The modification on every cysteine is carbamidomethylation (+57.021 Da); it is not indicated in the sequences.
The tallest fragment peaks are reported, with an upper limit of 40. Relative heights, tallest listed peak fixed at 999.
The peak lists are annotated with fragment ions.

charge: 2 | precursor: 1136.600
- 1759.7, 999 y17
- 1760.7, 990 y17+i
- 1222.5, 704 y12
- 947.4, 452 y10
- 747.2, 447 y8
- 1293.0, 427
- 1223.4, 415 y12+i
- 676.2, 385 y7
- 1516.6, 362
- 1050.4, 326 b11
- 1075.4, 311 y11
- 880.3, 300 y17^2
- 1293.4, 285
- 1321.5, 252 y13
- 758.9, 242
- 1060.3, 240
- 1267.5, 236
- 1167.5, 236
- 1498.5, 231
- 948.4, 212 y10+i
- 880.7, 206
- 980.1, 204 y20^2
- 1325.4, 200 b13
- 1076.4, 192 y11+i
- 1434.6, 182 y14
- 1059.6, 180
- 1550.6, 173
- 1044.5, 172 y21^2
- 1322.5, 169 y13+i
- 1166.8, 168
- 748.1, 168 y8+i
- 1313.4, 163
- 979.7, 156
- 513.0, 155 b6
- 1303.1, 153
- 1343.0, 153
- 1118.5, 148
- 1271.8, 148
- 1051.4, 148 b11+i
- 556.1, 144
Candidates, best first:
1) AIEAGAPLDLVFQSIAGSEAANK (0.90)
Chemical formula: C100H162N26O34; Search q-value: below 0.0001; Precursor neutral mass: 2271.185 Da; Residues whose order the peaks leave open: A1-I2, A4-A6, P7-D9, S14-I15, G17-K23

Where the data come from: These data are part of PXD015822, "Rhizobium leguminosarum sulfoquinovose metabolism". Sample from Rhizobium cf. leguminosarum. Recorded for this sample: material: whole cell lysate; treatment: sulfoquinovose. Proteins were proteolysed with trypsin. Spectra were acquired by CID fragmentation; the instrument was LTQ Orbitrap Elite. The fragment scans are low resolution (about ±0.5 m/z).